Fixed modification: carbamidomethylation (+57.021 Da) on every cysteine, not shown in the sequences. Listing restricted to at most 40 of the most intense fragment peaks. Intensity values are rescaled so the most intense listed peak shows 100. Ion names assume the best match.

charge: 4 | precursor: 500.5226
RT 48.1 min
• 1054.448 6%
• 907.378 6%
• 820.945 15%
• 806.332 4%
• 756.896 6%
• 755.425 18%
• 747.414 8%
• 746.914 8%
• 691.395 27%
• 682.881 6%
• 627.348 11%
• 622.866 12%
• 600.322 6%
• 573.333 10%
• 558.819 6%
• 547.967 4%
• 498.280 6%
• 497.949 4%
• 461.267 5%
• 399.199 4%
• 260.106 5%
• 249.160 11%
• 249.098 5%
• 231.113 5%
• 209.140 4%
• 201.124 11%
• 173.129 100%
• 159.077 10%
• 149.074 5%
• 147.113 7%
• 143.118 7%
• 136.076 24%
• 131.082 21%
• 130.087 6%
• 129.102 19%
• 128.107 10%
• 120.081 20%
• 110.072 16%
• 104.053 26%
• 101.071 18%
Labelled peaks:
y(1) +K: 147.11
y(9)^2: 573.33
y(10)^2 +V: 622.87
y(11)^2 +H: 691.40
y(11)^3: 461.27
y(12)^2 +Q: 755.43
y(13)^2 +M: 820.95
y(15)^3 +SA: 600.32
b(2) +TV: 201.12
y(1)-18: 129.10
y(1)-17: 130.09
y(11)-17^2: 682.88
y(12)-17^2: 746.91
a(2): 173.13
internal SA-28: 131.08
internal SA: 159.08
internal MQ: 260.11
imm(Q): 101.07
imm(M): 104.05
imm(H): 110.07
y(12)-17^2 M+1: 747.41
Suggested sequence: TVSAMQHVLQRTIRCAK
Posterior probability: 90%
Molecular formula: C83H147N29O24S2
Precursor error: -0.1 ppm
Share of listed intensity explained: 70%
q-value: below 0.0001
From protein: Pyridoxal kinase (Pdxk, Q8K183)
Protein positions: 259-275
Organism: Mus musculus
Precursor neutral mass: 1998.061 Da
Stretches of unproven order: T1-V2, S3-A4, L9-A16
Looks chimeric with: LYAVFTDYEHDK, 3+, precursor 500.91. Ions: y(3) 399.20, y(6) 806.33, y(7) 907.38, y(8) 1054.45

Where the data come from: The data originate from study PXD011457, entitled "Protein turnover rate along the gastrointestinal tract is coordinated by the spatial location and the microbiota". The sample was prepared from Mus musculus. Recorded for this sample: fraction: SAX fraction pH 3. The protease here was trypsin. Fragmentation technique: HCD.